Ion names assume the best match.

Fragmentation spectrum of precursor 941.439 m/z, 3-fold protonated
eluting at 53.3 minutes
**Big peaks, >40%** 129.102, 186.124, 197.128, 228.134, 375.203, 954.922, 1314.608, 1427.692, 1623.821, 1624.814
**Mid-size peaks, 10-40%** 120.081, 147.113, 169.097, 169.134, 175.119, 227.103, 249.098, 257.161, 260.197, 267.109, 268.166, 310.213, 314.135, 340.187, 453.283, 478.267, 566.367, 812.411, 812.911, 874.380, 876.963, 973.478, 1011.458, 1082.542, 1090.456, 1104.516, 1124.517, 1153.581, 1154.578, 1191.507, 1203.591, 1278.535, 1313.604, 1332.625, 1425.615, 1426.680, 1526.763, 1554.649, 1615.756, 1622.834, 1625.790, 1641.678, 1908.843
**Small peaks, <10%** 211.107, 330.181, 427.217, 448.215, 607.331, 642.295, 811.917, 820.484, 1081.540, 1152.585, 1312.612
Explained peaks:
- 120.081: imm. F
- 175.119: y1
- 211.107: b2-NH3
- 228.134: b2
- 268.166: int(PAV)
- 314.135: int(SPE)
- 340.187: int(PEL)
- 375.203: b3
- 427.217: int(LSPE)
- 448.215: y4
- 642.295: y6
- 874.380: y8
- 954.922: y18^2
- 1011.458: y19^2
- 1090.456: y10
- 1124.517: y21^2
- 1191.507: y11
- 1278.535: y12
- 1425.615: y13
- 1554.649: y14
- 1641.678: y15
- 1908.843: y18
Assignment: LNFLSPELPAVSEFSTSETMGHSADR
Reliability: 90%
Monoisotopic mass: 2821.3229 Da
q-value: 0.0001

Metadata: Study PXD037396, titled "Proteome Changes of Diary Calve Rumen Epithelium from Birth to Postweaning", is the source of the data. Species sampled: Bos taurus. Rumen epithelium ground in liquid nitrogen, lysed in urea buffer, reduced, alkylated, acetone precipitated, trypsin digested and C18 desalted. Label-free nanoLC-MS/MS on a C18 column with a Q Exactive HF, data-dependent top-40 HCD. The proteins were cleaved with trypsin. Precursors were fragmented using HCD; instrument: Q Exactive HF.